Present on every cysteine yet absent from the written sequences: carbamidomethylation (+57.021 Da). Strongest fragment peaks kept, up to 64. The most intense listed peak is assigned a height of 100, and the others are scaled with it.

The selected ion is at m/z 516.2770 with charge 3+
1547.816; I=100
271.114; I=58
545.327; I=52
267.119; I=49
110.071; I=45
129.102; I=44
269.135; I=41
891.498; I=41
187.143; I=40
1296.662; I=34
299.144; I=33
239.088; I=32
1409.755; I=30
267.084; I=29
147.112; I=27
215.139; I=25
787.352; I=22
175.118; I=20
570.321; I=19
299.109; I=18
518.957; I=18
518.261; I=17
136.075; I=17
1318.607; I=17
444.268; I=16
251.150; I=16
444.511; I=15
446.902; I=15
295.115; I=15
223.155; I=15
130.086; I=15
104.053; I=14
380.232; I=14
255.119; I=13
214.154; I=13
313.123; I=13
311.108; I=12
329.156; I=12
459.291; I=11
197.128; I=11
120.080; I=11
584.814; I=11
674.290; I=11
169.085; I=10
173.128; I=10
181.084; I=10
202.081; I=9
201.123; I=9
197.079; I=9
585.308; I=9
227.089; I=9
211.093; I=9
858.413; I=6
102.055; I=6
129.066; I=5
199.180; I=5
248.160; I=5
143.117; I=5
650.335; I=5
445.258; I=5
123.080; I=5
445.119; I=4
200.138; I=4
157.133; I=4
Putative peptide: HLYLRGGAGVGSMTK
Est. probability: 90%
Mods: none
Theoretical neutral mass: 1545.8086 Da
Mass error: +0.4 ppm
Explained intensity: 23%
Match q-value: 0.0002
Neutral mass: 1545.809 Da
Residues whose order the peaks leave open: Y3-S12
Fragment assignments:
104.053: Imm-M
110.071: Imm-H
129.102: y1-18
130.086: y1-17
136.075: Imm-Y
147.112: y1
223.155: a2
248.160: y2
251.150: b2
584.814: b12(2+)
650.335: b13(2+)
1296.662: y13
1409.755: y14

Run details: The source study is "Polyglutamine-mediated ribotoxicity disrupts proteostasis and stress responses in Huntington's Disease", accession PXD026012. The study's record names Homo sapiens and Mus musculus. Protein cleavage by trypsin. Peaks come from MaxQuant's processed lists, in which most multiply charged fragments are given as 1+.